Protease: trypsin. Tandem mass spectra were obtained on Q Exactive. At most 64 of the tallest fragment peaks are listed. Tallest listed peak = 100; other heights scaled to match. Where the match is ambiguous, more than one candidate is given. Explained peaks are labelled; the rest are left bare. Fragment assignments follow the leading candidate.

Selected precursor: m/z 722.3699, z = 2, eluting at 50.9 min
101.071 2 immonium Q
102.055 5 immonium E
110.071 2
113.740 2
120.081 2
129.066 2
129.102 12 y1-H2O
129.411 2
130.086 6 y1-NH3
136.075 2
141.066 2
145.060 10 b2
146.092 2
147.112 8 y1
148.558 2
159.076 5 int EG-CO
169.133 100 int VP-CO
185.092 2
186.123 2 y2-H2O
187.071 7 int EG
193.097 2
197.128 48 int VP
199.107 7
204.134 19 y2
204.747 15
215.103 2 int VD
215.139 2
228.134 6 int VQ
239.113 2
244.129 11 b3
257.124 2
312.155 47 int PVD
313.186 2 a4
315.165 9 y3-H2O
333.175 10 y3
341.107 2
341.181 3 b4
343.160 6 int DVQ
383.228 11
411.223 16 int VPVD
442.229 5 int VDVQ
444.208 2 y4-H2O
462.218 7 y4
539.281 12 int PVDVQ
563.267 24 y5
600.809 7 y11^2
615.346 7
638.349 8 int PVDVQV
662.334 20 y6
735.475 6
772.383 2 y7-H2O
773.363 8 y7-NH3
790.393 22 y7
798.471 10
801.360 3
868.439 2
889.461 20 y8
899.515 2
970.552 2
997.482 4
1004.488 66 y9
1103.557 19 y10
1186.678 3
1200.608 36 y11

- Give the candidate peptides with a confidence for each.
  SGVPVDVQVTEEGK
Match confidence: 99%

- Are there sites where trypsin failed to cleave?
  Zero.